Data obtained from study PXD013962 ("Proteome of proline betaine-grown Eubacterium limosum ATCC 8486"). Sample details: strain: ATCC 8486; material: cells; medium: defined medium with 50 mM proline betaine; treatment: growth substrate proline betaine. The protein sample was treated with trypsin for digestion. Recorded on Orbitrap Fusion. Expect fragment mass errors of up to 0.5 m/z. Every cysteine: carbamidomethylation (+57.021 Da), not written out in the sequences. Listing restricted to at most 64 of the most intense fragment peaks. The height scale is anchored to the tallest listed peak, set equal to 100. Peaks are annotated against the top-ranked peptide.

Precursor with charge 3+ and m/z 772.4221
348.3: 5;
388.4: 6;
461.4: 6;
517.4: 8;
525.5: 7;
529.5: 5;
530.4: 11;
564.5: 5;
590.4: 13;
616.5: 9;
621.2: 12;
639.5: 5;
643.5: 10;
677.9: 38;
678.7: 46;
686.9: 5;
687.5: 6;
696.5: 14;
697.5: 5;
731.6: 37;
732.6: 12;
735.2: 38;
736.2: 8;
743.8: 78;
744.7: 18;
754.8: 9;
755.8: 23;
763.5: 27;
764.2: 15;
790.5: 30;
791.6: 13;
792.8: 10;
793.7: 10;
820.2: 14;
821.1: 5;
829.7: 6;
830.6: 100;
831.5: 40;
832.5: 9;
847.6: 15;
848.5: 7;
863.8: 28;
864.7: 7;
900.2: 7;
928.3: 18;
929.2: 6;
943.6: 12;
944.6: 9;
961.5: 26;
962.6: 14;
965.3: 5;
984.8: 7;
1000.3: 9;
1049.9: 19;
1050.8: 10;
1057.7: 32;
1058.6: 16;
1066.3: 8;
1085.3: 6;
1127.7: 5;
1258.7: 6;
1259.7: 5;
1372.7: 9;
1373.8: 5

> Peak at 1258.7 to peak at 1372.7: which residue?
The step is 114.0; asparagine (N) has residue mass 114.0 and matches it.

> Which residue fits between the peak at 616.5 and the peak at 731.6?
For a gap of 115.1, the match is aspartate (D), with residue mass 115.0.

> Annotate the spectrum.
y4+ = 388.4, y5+ = 517.4, y6+ = 616.5, y7+ = 731.6, y8+ = 830.6, y9+ = 943.6, y10+ = 1057.7, y10++ = 529.5, y14++ = 735.2, y15++ = 763.5, y16++ = 820.2, y17++ = 863.8, y18++ = 928.3, y19++ = 984.8, y20++ = 1066.3, b3+ = 348.3, b4+ = 461.4, b5+ = 590.4, b7+ = 790.5, b8+ = 847.6, b9+ = 961.5, b12+ = 1258.7, b13+ = 1372.7, b13++ = 686.9, b14++ = 743.8, b17++ = 900.2, b19++ = 1000.3, b20++ = 1049.9, b21++ = 1085.3, b11-H2O+ = 1127.7, b11-H2O++ = 564.5, b12-H2O++ or y12-NH3++ = 621.2, y13++ or b13-H2O++ = 677.9, y7+ isotope = 732.6, b7+ isotope = 791.6, y8+ isotope = 831.5, b8+ isotope = 848.5, b9+ isotope = 962.6, b12+ isotope = 1259.7, b13+ isotope = 1373.8

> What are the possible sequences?
1) AIYIESLGNPSINIVDVEAVAK	almost certain, 99%

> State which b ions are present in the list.
b3, b4, b5, b7, b8, b9, b12, b13, b14, b17, b19, b20 and b21.

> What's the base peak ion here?
At m/z 830.6 the ion is y8+, which denotes the last 8 residues (VDVEAVAK), charge 1+.

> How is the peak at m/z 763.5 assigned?
The ion at m/z 763.5 is y15++, corresponding to the last 15 residues (GNPSINIVDVEAVAK), charge 2+.